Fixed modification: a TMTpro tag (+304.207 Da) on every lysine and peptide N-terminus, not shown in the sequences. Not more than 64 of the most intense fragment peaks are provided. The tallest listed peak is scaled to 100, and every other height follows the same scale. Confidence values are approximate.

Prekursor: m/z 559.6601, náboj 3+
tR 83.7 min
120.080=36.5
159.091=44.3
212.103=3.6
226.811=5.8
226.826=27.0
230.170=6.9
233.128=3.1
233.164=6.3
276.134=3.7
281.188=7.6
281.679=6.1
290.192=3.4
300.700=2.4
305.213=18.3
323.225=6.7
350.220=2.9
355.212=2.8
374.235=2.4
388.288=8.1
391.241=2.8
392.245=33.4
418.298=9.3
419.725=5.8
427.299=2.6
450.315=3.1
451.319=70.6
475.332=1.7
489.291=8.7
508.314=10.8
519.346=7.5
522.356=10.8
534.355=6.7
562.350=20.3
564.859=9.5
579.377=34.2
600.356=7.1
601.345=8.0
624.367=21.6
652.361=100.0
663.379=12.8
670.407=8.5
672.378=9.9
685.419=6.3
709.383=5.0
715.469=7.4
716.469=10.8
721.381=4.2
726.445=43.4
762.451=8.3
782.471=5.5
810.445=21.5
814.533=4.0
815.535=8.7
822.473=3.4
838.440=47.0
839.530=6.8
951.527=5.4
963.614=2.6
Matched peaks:
ion	m/z
b3	652.361
y1	451.319
b4	838.440
imm W	159.091
y3	726.445
imm F	120.080
y2	579.377
b1	392.245
a3	624.367
a4	810.445
y2-NH3	562.350
whole tag	305.213
y4	839.530
y2-NH3^2+	281.679
b5	951.527
internal-FQ	276.134
y2^2+	290.192
y3-NH3^2+	355.212
Match: SPYWIFQK
Reliability: 99%
Calculated monoisotopic mass: 1675.9583 Da; Matched intensity: 65%; Bond coverage: 6 of 7; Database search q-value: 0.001; Protein's organism: Bdellovibrio bacteriovorus; Precursor neutral mass: 1675.958 Da

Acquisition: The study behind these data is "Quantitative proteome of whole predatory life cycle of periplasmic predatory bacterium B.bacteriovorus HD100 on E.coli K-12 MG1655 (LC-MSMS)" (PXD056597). The specimen is from Bdellovibrio bacteriovorus HD100. Experimental condition: strain: HD100 and K-12 MG1655; material: cell pellet; genotype: wild type; medium: Ca/HEPES buffer. Peptides were generated by digestion with trypsin. Instrument for these spectra: Orbitrap Fusion Lumos.